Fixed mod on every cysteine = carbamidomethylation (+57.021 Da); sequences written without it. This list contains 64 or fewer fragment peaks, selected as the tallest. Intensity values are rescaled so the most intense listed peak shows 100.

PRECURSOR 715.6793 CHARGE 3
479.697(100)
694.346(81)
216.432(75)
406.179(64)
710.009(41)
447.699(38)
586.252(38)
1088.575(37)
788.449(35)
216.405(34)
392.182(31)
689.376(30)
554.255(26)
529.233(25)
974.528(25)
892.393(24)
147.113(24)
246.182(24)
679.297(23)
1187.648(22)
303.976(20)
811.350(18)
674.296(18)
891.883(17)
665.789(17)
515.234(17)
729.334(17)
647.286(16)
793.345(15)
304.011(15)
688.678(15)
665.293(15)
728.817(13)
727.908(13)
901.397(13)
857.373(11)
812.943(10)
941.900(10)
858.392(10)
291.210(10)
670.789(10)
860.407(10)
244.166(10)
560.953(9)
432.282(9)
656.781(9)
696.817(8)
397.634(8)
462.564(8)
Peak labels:
y1	147.113
y2	246.182
y4	432.282
y6	689.376
y7	788.449
y8	974.528
y9	1088.575
y10	1187.648
b5	674.296
b6	811.350
b6^2+	406.179
b7^2+	479.697
b8^2+	529.233
b9^2+	586.252
b10^2+	679.297
b11^2+	728.817
b12^2+	793.345
b13^2+	857.373
b10-17^2+	670.789
b14-18^2+	891.883
b14-17^2+	892.393
b15-17^2+	941.900
precursor-64^3+	694.346
precursor-17^3+	710.009
Leading candidate: RMEQEHM[Oxidation]VNWVEQSVVK (high, 99%)
Molecular formula: C91H145N27O29S2 | Error: +0.8 ppm | Share of listed intensity explained: 61% | Organism: Danio rerio | Observed mass: 2144.016 Da | Order taken from the database: R1-E5, S14-V15

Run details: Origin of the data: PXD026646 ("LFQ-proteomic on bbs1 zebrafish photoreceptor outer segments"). organism=Danio rerio. The sample: material: photoreceptor outer segments (retina); genotype: bbs1 knockout; time: adult, 5 months; extract: sucrose gradient enriched outer segments. The proteins had been digested by trypsin. Recorded with HCD fragmentation (instrument: Q Exactive HF).